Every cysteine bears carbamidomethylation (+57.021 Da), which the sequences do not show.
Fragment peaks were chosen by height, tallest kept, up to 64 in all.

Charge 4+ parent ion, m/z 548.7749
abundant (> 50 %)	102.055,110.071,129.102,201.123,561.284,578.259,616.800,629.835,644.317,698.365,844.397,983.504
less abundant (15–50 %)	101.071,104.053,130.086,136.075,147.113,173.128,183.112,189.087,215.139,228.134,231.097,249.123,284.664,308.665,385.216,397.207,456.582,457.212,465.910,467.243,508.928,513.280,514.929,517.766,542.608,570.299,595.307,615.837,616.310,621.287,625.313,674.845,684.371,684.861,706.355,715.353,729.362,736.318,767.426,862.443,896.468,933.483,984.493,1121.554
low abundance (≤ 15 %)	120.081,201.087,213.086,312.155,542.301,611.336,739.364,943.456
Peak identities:
844.397 b7
561.284 y11^2+
578.259 y5
616.800 y12-NH3^2+
129.102 y1-H2O
201.123 a2
102.055 immonium E
644.317 b5
625.313 y12^2+
715.353 b6
616.310 y12-H2O^2+
147.113 y1
513.280 b4
101.071 immonium Q
862.443 y8
706.355 y6
674.845 y13^2+
933.483 y9
130.086 y1-NH3
467.243 y9^2+
1121.554 y11
517.766 y10^2+
104.053 immonium M
228.134 internal-VQ
189.087 internal-ST
385.216 b3
201.087 internal-AE
739.364 y14^2+
943.456 b8
ID: DIRQMAEVQSTAGVKPSCSK (99%)
Modifications: only the fixed ones; Error: -0.9 ppm; Backbone bonds with an ion: 13 of 19; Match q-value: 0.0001; Protein: Neurexin-1 (NRXN1, Q9ULB1); Position in protein: 655-674; Stretches of unproven order: D1-R3, G13-V14, P16-S19
Probable co-eluting peptide: LSEGVTISYK [z=2] - y3 397.207, y5 611.336, y7 767.426, y8 896.468, y9 983.504

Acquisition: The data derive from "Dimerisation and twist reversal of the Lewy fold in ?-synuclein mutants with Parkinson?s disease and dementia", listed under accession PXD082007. The sample was obtained from Homo sapiens. Sample conditions: material: brain; extract: sarkosyl-insoluble fraction; method: label-free LC-MS/MS, Q Exactive Plus. Digestion: trypsin. How were the ions fragmented? By HCD.